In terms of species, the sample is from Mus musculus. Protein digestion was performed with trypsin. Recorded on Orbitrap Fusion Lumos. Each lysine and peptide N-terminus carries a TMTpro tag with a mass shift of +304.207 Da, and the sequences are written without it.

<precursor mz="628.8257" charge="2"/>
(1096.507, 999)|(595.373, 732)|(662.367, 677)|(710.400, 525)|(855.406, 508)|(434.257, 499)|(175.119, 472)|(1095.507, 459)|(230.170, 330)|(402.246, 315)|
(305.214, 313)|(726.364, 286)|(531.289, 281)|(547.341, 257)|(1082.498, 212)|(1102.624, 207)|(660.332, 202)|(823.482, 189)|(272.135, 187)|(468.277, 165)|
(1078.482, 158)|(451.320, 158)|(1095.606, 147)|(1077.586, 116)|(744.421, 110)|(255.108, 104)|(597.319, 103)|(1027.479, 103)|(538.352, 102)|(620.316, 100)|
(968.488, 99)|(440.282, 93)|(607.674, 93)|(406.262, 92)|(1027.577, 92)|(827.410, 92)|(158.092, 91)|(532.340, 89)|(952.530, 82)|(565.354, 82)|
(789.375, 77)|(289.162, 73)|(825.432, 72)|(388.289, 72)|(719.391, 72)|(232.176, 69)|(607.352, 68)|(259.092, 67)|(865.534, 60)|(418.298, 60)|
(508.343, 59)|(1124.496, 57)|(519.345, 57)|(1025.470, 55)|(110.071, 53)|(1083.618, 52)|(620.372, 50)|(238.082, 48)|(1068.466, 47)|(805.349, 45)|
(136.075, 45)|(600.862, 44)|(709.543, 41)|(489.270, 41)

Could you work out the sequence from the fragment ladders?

For precursor m/z 628.8257 and charge 2+: neutral mass 1255.637 Da.

Beginning at water plus a proton (19.018), read the y ions from the C-terminus:
y1 175.119: +156.101 = R
y2 289.162: +114.043 = N
y3 402.246: +113.084 = L/I
y4 531.289: +129.043 = E
y5 660.332: +129.043 = E
y6 789.375: +129.043 = E
Gap from the last y ion to MH+: 467.27 = Y with the terminal +304.21

b ladder, starting at 1.007 for a proton, read from the N-terminus:
b1 468.277: +467.270 = Y with the terminal +304.21
b2 597.319: +129.042 = E
b3 726.364: +129.045 = E
b4 855.406: +129.042 = E
b5 968.488: +113.082 = L/I
From the last b ion up to MH+ less water: 270.15 = a gap (could be N + R, in either order)

The peptide in the match is YEEEINR, at 1255.637 Da by calculation. Telling L from I takes more than these masses.

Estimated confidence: 0.99
Interpreted peaks:
| m/z | ion |
|---|---|
| 136.075 | imm Y |
| 158.092 | y1-NH3 |
| 175.119 | y1 |
| 272.135 | y2-NH3 |
| 289.162 | y2 |
| 305.214 | whole tag |
| 402.246 | y3 |
| 440.282 | a1 |
| 468.277 | b1 |
| 531.289 | y4 |
| 597.319 | b2 |
| 620.316 | precursor-NH3^2 |
| 660.332 | y5 |
| 726.364 | b3 |
| 789.375 | y6 |
| 827.410 | a4 |
| 855.406 | b4 |
| 968.488 | b5 |